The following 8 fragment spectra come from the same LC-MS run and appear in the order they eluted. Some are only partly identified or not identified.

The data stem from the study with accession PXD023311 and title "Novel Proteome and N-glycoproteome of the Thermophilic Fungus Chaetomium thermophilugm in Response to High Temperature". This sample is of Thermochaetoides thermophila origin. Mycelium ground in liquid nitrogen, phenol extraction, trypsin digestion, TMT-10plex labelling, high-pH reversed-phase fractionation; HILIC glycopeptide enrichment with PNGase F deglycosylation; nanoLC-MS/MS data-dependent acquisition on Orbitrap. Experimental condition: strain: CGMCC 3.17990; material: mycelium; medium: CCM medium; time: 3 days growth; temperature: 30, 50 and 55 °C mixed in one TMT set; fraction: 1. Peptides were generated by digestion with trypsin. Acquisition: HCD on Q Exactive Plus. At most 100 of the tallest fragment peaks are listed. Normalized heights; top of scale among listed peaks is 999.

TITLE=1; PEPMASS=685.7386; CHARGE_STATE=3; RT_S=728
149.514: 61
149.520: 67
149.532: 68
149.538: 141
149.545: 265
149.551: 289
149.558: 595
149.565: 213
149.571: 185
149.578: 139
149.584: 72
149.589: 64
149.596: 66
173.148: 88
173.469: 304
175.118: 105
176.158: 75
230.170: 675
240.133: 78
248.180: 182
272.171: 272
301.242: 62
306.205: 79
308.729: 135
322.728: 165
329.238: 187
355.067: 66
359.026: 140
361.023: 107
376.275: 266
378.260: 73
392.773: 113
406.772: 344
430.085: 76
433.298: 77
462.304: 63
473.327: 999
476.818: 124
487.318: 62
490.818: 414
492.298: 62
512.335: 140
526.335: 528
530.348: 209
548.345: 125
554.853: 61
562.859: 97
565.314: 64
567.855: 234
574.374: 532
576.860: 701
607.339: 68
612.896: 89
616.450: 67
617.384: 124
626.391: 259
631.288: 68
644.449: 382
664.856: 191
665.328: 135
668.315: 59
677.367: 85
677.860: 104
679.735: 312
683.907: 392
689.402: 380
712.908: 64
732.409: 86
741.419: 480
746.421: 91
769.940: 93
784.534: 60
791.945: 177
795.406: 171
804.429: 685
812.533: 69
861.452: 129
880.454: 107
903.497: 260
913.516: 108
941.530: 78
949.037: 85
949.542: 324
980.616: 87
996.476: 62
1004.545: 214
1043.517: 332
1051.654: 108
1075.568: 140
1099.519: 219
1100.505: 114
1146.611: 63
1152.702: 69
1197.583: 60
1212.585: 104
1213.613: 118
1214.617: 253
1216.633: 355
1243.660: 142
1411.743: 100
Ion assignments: nothing assigned
Plausible peptides: no reliable match

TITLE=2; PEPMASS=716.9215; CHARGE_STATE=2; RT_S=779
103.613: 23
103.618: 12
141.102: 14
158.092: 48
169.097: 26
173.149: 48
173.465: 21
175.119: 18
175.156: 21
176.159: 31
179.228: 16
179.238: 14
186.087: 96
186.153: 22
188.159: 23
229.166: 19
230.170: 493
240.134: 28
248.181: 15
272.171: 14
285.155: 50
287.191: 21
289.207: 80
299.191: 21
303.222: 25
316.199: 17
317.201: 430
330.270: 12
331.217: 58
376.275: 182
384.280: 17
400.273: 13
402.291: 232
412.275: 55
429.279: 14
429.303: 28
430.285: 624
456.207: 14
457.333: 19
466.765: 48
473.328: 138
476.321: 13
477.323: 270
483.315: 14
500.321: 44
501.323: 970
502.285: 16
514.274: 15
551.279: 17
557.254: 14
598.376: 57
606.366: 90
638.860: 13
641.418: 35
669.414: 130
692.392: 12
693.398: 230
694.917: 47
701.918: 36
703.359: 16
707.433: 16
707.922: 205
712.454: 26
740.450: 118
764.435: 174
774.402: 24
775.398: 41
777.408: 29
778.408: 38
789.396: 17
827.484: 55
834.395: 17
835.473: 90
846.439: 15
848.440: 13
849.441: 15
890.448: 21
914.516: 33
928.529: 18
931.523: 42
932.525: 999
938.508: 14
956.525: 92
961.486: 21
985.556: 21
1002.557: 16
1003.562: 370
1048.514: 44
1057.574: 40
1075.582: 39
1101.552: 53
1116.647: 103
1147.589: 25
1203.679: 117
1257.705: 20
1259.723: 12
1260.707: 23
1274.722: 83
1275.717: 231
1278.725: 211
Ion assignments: 376.275 y1 +K[+229.1629], 477.323 y2 +T, 606.366 y3 +E, 693.398 y4 +S, 764.435 y5 +A, 835.473 y6 +A, 932.525 y7 +P, 466.765 y7++, 1003.562 y8 +A, 502.285 y8++, 1116.647 y9 +I, 317.201 b1 +[+229.1629]-S, 430.285 b2 +I, 501.323 b3 +A, 598.376 b4 +P, 669.414 b5 +A, 740.450 b6 +A, 827.484 b7 +S, 956.525 b8 +E, 1057.574 b9 +T, 914.516 y7-H2O, 985.556 y8-H2O, 412.275 b2-H2O, 483.315 b3-H2O, 938.508 b8-H2O, 289.207 a1, 402.291 a2, 473.328 a3, 641.418 a5, 712.454 a6, 928.529 a8, 707.922 precursor-H2O++, 141.102 int. AP-CO, 169.097 int. AP, 240.134 int. APA, 456.207 int. PAASE, 557.254 int. PAASET, 230.170 cleaved tag
Plausible peptides:
#1 [+229.1629]-SIAPAASETK[+229.1629], 0.99

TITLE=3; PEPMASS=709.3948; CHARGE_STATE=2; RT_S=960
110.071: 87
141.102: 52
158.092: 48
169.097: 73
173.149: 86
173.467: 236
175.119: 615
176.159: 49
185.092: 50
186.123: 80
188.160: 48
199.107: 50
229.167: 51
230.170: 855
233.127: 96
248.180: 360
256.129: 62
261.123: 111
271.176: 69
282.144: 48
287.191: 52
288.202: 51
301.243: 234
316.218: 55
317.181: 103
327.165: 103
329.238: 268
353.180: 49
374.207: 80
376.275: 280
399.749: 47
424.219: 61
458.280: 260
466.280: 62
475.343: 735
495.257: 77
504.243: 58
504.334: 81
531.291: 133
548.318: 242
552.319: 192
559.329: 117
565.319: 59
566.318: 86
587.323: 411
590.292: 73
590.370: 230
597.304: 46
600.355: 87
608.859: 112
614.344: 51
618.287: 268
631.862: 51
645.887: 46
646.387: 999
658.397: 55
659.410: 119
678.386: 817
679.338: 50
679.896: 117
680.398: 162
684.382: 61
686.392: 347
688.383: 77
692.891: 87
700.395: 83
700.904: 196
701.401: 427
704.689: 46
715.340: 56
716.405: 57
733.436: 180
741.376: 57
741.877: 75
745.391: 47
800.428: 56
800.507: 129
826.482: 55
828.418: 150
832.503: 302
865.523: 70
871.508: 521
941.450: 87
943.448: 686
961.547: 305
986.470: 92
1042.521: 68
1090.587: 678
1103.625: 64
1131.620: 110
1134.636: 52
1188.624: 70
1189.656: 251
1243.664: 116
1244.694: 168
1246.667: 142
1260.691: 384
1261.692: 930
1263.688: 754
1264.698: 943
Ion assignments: 376.275 y1 +K[+229.1629], 475.343 y2 +V, 590.370 y3 +N[+0.9840], 800.507 y5 +PL, 287.191 b1 +[+229.1629]-G, 504.243 b3 +GC[+57.0215], 618.287 b4 +N, 715.340 b5 +P, 828.418 b6 +L, 943.448 b7 +N[+0.9840], 1042.521 b8 +V, 316.218 a2, 590.292 a4, 800.428 a6, 700.395 precursor-H2O++, 230.170 cleaved tag
Plausible peptides:
#1 [+229.1629]-GGC[+57.0215]NPLN[+0.9840]VK[+229.1629], 0.99

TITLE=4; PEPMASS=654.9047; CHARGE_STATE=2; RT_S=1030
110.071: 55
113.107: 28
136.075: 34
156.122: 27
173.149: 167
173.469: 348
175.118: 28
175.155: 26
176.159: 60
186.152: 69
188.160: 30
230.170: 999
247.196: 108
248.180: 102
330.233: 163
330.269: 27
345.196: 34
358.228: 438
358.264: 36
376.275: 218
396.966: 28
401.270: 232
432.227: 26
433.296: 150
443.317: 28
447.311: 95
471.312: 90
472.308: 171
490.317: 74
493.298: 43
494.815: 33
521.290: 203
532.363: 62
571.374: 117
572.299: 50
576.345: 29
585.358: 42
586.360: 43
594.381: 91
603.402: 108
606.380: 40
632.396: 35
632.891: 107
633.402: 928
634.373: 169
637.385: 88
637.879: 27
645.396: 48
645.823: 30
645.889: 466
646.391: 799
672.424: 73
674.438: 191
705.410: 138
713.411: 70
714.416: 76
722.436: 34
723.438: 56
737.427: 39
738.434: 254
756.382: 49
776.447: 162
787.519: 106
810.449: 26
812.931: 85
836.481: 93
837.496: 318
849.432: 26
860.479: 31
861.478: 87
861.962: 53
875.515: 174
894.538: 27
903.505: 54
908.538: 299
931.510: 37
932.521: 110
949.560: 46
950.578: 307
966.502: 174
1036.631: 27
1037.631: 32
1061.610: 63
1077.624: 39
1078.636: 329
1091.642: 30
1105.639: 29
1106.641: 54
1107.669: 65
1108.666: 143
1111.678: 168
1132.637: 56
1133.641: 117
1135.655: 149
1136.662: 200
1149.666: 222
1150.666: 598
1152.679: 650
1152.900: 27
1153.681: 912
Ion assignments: 376.275 y1 +K[+229.1629], 447.311 y2 +A, 594.381 y3 +F, 722.436 y4 +Q, 836.481 y5 +N, 949.560 y6 +I, 358.228 b1 +[+229.1629]-Q, 471.312 b2 +I, 585.358 b3 +N, 713.411 b4 +Q, 860.479 b5 +F, 931.510 b6 +A, 358.264 y1-H2O, 705.410 y4-NH3, 330.233 a1, 443.317 a2, 230.170 cleaved tag, 586.360 b3 M+1, 714.416 b4 M+1, 723.438 y4 M+1, 861.478 b5 M+1, 932.521 b6 M+1
Plausible peptides:
#1 [+229.1629]-QINQFAK[+229.1629] at M+2, 0.85

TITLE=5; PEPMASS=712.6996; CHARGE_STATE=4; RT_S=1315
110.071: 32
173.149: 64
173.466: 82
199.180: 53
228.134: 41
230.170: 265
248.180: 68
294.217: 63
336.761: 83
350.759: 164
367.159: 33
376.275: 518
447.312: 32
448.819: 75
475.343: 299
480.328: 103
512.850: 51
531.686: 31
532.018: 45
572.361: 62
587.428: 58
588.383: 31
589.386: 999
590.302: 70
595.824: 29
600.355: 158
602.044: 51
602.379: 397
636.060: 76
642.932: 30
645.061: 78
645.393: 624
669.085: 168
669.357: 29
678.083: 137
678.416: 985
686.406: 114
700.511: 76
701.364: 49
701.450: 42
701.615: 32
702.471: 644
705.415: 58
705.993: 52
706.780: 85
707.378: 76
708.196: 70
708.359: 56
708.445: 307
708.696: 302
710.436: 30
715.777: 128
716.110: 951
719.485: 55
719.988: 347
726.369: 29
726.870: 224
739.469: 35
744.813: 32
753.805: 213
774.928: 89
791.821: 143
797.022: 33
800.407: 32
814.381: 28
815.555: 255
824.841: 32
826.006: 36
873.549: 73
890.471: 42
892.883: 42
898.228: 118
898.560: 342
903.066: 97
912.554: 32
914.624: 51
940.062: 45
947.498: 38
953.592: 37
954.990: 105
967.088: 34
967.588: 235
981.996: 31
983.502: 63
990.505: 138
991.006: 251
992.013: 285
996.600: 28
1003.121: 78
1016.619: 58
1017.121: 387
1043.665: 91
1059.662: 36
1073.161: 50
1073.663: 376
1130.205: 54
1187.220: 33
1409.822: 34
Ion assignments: nothing assigned
Plausible peptides: no confident match

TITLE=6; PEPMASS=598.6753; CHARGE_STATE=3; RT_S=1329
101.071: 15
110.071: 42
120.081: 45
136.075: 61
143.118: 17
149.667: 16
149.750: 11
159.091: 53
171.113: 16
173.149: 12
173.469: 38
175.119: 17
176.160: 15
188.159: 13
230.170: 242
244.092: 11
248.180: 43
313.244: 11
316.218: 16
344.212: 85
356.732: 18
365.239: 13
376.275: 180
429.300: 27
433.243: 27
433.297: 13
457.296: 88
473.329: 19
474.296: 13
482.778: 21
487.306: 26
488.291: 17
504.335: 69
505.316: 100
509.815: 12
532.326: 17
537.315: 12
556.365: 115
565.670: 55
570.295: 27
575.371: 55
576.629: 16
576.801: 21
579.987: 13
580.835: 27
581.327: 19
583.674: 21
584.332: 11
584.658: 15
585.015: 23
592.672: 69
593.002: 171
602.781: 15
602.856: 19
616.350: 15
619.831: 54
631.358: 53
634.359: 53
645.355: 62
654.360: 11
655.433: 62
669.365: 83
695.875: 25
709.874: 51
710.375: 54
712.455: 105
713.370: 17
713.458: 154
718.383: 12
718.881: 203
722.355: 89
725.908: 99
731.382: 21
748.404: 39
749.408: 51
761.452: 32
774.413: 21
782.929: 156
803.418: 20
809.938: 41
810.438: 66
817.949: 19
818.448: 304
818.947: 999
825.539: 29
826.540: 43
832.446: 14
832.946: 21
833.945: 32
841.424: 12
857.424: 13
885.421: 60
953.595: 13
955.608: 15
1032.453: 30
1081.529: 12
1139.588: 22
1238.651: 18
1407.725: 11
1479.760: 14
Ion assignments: nothing assigned
Plausible peptides: no peptide assigned

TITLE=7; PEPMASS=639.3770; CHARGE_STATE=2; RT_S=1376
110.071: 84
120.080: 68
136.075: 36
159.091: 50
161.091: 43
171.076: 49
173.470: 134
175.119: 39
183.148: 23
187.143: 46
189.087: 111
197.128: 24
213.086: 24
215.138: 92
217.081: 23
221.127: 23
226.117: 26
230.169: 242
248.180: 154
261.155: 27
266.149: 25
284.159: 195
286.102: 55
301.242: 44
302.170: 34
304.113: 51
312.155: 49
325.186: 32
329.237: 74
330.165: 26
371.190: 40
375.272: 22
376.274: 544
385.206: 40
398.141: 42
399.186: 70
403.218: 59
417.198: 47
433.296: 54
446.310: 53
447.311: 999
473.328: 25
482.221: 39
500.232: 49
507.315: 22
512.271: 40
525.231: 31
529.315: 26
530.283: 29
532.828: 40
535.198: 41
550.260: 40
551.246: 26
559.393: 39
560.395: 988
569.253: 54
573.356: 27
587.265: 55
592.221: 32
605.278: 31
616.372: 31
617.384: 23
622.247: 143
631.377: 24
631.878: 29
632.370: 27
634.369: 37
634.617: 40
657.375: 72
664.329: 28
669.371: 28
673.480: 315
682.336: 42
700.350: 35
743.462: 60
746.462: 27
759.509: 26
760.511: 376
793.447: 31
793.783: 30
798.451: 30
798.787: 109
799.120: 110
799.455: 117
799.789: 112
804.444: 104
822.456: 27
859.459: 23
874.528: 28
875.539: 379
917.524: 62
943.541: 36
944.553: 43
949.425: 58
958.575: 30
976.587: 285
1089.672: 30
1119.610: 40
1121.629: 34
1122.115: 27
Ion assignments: 376.274 y1 +K[+229.1629], 447.311 y2 +A, 560.395 y3 +L, 673.480 y4 +L, 760.511 y5 +S, 875.539 y6 +D, 976.587 y7 +T, 1089.672 y8 +L, 189.087 b2 +ST, 302.170 b3 +L, 403.218 b4 +T, 605.278 b6 +DS, 958.575 y7-H2O, 171.076 b2-H2O, 284.159 b3-H2O, 385.206 b4-H2O, 500.232 b5-H2O, 587.265 b6-H2O, 700.350 b7-H2O, 161.091 a2, 187.143 int. TL-CO, 197.128 int. TL-H2O, 215.138 int. TL, 217.081 int. TD, 286.102 int. TDS-H2O, 304.113 int. TDS, 312.155 int. LTD-H2O, 330.165 int. LTD, 417.198 int. LTDS, 230.169 cleaved tag
Plausible peptides:
#1 STLTDSLLAK[+229.1629], 0.99

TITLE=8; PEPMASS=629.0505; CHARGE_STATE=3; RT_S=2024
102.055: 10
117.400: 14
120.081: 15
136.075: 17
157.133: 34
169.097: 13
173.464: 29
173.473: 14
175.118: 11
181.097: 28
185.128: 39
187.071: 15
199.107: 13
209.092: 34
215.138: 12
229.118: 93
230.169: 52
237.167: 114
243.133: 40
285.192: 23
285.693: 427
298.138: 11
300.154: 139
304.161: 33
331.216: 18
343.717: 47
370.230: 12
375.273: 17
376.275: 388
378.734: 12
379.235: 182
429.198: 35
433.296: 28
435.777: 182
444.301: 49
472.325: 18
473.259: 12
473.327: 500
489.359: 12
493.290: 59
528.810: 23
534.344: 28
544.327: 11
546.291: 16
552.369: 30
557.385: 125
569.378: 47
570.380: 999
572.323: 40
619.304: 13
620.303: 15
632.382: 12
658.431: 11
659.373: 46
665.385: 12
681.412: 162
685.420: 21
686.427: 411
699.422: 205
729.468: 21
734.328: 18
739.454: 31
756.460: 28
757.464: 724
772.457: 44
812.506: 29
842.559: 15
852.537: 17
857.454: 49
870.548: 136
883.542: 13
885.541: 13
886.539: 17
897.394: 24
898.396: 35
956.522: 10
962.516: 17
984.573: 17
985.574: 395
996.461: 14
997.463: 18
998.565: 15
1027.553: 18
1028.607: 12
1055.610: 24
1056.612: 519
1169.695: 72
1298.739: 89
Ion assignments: 175.118 y1 +R, 331.216 y2 +R, 444.301 y3 +I, 557.385 y4 +I, 686.427 y5 +E, 343.717 y5++, 985.574 y8 +VAE, 493.290 y8++, 1056.612 y9 +A, 528.810 y9++, 534.344 b8++, 300.154 int. VEA, 429.198 int. VAEE, 102.055 immonium E, 230.169 cleaved tag
Plausible peptides:
#1 [+229.1629]-IVRVEAVAEEIIRR at M+3, 0.90